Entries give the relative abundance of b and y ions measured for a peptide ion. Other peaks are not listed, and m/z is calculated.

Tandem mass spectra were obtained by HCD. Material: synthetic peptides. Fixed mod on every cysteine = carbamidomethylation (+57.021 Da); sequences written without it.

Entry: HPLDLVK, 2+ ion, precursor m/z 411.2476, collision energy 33
147.113/100 <y1>
235.119/28 <b2>
246.181/7 <y2>
342.718/10 <y6²⁺>
359.265/10 <y3>
463.230/13 <b4>
474.292/5 <y4>
576.314/23 <b5>
587.376/6 <y5>
684.429/36 <y6>

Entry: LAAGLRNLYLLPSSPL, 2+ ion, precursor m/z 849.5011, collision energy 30
132.102/3 <y1>
185.128/3 <b2>
229.155/100 <y2>
316.187/22 <y3>
403.219/3 <y4>
486.785/6 <b9²⁺>
500.271/47 <y5>
543.327/4 <b10²⁺>
582.372/2 <b6>
613.356/7 <y6>
792.959/4 <y15²⁺>
809.499/5 <b8>
972.562/9 <b9>
1085.647/23 <b10>
1198.731/69 <b11>
1382.815/4 <b13>
1442.837/6 <y13>
1469.848/18 <b14>

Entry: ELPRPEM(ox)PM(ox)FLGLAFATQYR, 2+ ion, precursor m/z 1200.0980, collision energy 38
175.119/85 <y1>
243.134/10 <b2>
338.182/28 <y2>
466.241/24 <y3>
496.288/100 <b4>
567.289/8 <y4>
593.341/10 <b5>
638.326/26 <y5>
687.333/6 <b11²⁺>
722.383/95 <b6>
785.394/14 <y6>
856.431/42 <y7>
1026.537/68 <y9>
1139.621/41 <y10>
1286.689/41 <y11>

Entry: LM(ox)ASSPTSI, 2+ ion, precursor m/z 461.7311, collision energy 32
132.102/83 <y1>
219.134/100 <y2>
261.127/41 <b2>
332.164/36 <b3>
417.234/5 <y4>
419.196/11 <b4>
506.228/38 <b5>
662.336/4 <y7>
704.328/6 <b7>

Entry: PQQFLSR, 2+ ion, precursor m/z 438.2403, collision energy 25
175.119/4 <y1>
226.119/47 <b2>
261.655/1 <y4²⁺>
262.151/9 <y2>
325.685/1 <y5²⁺>
354.177/12 <b3>
375.235/9 <y3>
389.714/6 <y6²⁺>
501.246/3 <b4>
522.303/30 <y4>
614.330/2 <b5>
650.362/100 <y5>
701.362/1 <b6>
778.421/42 <y6>

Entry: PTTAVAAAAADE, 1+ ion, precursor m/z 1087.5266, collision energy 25
148.060/1 <y1>
199.108/3 <b2>
263.087/2 <y2>
300.155/9 <b3>
334.124/2 <y3>
371.193/46 <b4>
405.162/3 <y4>
470.261/65 <b5>
476.199/5 <y5>
541.298/69 <b6>
547.236/6 <y6>
612.335/89 <b7>
618.273/16 <y7>
683.372/100 <b8>
717.341/5 <y8>
754.409/85 <b9>
788.378/2 <y9>
825.446/38 <b10>
889.426/1 <y10>
940.473/28 <b11>

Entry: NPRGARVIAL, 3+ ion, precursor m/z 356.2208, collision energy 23
132.102/20 <y1>
203.139/5 <y2>
326.686/3 <b6²⁺>
368.204/1 <b3>
376.220/6 <b7²⁺>
428.280/1 <y8²⁺>
432.762/33 <b8²⁺>
468.280/100 <b9²⁺>
476.806/16 <y9²⁺>
699.451/1 <y7>
864.516/1 <b8>